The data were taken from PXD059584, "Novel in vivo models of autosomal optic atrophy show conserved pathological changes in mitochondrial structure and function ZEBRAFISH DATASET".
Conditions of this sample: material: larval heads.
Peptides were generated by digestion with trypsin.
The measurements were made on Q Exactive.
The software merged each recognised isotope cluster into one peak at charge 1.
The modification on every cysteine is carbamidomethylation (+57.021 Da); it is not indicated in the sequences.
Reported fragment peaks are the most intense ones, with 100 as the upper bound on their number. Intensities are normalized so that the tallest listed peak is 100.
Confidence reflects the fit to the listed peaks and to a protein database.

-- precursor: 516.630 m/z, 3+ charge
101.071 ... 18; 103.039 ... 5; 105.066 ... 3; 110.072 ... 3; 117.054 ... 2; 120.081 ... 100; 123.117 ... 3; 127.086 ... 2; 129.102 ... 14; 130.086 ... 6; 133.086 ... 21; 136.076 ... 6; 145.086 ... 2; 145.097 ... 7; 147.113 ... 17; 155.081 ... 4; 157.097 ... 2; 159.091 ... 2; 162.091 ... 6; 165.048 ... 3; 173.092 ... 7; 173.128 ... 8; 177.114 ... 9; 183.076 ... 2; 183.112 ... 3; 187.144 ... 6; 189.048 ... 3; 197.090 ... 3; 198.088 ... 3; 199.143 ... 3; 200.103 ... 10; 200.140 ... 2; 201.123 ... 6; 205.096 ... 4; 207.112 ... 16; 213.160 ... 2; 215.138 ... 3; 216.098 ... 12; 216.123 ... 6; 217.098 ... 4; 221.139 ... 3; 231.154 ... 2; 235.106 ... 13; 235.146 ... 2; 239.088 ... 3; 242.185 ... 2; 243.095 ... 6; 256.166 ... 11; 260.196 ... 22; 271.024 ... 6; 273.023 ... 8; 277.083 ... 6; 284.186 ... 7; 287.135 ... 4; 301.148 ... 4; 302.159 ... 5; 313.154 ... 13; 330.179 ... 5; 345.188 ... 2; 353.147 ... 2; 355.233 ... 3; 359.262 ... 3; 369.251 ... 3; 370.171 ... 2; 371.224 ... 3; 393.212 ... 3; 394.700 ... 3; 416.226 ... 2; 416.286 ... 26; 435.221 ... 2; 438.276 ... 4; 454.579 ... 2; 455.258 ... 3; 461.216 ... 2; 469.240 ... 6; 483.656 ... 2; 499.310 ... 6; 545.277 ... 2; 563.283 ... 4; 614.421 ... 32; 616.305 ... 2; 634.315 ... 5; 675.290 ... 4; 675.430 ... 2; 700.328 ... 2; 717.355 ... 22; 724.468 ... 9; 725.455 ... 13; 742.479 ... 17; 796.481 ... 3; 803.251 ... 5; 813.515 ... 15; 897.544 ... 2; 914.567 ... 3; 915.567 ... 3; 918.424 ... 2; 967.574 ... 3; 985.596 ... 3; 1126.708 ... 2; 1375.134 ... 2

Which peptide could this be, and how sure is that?
FSISQATAQVVGVLK (almost certain, 99%)

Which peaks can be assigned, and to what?
  101.071 immonium Q
  120.081 immonium F
  129.102 y1-H2O
  130.086 y1-NH3
  145.097 int AT-CO
  147.113 y1
  155.081 int AT-H2O
  157.097 int VG
  173.092 int AT
  173.128 int SI-CO
  183.112 int SI-H2O
  198.088 int SQ-H2O
  199.143 int VV
  200.103 int QA
  201.123 int SI
  207.112 a2
  213.160 int VL
  216.098 int SQ
  217.098 b2-H2O
  235.106 b2
  242.185 y2-H2O
  256.166 int VVG
  260.196 y2
  287.135 int SQA
  301.148 int QAT
  330.179 b3-H2O
  355.233 int VVGV
  359.262 y3
  369.251 int VGVL
  416.286 y4
  435.221 b4
  545.277 b5-H2O
  563.283 b5
  614.421 y6
  616.305 b6-H2O
  634.315 b6
  717.355 b7-H2O
  725.455 y7-NH3
  742.479 y7
  796.481 y8-NH3
  813.515 y8
  897.544 y9-NH3
  914.567 y9
  967.574 y10-H2O
  985.596 y10